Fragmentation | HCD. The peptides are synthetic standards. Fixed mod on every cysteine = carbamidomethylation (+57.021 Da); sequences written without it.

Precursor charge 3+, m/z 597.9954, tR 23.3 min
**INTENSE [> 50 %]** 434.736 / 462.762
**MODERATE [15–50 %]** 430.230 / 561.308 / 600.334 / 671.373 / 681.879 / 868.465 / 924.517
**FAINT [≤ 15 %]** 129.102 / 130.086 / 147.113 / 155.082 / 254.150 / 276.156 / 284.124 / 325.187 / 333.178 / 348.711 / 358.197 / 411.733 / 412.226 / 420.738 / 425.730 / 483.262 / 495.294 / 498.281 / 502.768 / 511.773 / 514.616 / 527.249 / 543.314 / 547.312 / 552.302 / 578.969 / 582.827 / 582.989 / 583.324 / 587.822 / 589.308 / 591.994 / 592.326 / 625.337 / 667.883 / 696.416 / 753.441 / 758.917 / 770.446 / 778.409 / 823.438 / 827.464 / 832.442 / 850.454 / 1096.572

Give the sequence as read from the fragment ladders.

With a charge of 3+, the precursor at m/z 597.9954 amounts to 1790.964 Da as a neutral molecule.

Take water plus a proton (19.018) as the start and read the y series from the C-terminus:
y1 147.113: +128.095 = K
y2 276.156: +129.043 = E
y3 333.178: +57.022 = G
y4 430.230: +97.052 = P
y5 543.314: +113.084 = L/I
y6 600.334: +57.020 = G
y7 671.373: +71.039 = A
y8 770.446: +99.073 = V
y9 827.464: +57.018 = G
y10 924.517: +97.053 = P
y12 1096.572: +172.055 = perhaps D + G (order unknown)
The gap from the last y ion to the whole peptide (MH+) is 695.40, which corresponds to a stretch that the mass alone does not identify

We read the b series from the N-terminus, starting from a proton (1.007):
b 696.416: +695.409 = a stretch that the mass alone does not identify
b 753.441: +57.025 = G
b 868.465: +115.024 = D

Putting the steps together: [695.409]GDPGVAGLPGEK. This is not a full sequence. L stands for leucine or isoleucine, which have the same mass.

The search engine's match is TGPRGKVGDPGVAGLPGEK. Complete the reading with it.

The gap of 695.409 is TGPRGKV, calculated 695.408.
Its calculated mass is 1790.964 Da, and the precursor gives 1790.964.

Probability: 99%
Marked peaks: b9++ (434.736), y10++ (462.762), b9 (868.465), y10 (924.517), b12++ (561.308), y7 (671.373), b15++ (681.879), y4 (430.230), y6 (600.334), prec-NH3+++ (592.326), prec-H2O+++ (591.994), b18++ (823.438), b11++ (511.773), y9 (827.464), b10++ (483.262), y1 (147.113), y8 (770.446), b14++ (625.337), b9-H2O (850.454), y1-H2O (129.102), b12-H2O++ (552.302), b9-H2O++ (425.730), int. PGV (254.150), b17++ (758.917), int. PGE (284.124), int. GP (155.082), int. PGVAGL (495.294), b7++ (348.711), b7 (696.416), b8 (753.441), b11-H2O++ (502.768), int. PGVA (325.187), b13-H2O++ (587.822), y5 (543.314), y1-NH3 (130.086), y3 (333.178), y12 (1096.572), y2 (276.156)